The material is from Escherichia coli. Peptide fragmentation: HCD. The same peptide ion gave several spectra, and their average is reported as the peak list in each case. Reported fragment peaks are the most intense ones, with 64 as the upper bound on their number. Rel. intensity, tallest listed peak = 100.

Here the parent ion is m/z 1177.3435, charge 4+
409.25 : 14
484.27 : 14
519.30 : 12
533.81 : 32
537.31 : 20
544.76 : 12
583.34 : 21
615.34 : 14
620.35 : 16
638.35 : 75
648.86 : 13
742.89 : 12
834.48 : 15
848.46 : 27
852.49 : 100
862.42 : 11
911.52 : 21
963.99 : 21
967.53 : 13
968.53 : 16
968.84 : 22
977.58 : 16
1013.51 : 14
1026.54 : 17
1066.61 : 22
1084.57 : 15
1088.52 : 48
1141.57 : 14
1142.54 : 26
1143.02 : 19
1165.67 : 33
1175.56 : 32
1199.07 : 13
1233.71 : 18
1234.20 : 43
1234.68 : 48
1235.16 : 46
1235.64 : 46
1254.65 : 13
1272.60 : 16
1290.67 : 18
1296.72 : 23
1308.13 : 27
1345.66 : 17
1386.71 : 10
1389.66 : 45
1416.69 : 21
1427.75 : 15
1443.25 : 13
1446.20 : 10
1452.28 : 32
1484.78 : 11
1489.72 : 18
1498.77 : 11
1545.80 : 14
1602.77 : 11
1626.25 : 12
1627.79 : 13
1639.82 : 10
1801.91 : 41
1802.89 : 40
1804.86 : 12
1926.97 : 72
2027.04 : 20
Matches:
* VTGQRPITNVVMMGMGEPLLN(deam)LN(deam)NVVPAMEIMLDDFGFGLSKR, probability 30%
* VTGQRPITNVVMMGMGEPLLN(deam)LNN(deam)VVPAMEIMLDDFGFGLSKR, probability 30%
* VTGQRPITNVVMMGMGEPLLNLN(deam)N(deam)VVPAMEIMLDDFGFGLSKR, probability 30%
From protein: Dual-specificity RNA methyltransferase RlmN (rlmN, P36979)
Residues: 164-206
Peak identities for the first candidate: 1926.97 = y17 | 1801.91 = b17 | 1802.89 = b17 13C | 1165.67 = b11 | 533.81 = b10^2 | 1296.72 = b12 | 1066.61 = b10 | 583.34 = b11^2 | 911.52 = y8 | 963.99 = y17^2 | 1026.54 = y9 | 1427.75 = b13 | 1141.57 = y10 | 484.27 = b9^2 | 1013.51 = y18^2 | 1254.65 = y11 | 967.53 = b9 | 648.86 = b12^2 | 742.89 = b14^2 | 1484.78 = b14 | 1602.77 = y29-H2O^2 | 1498.77 = y13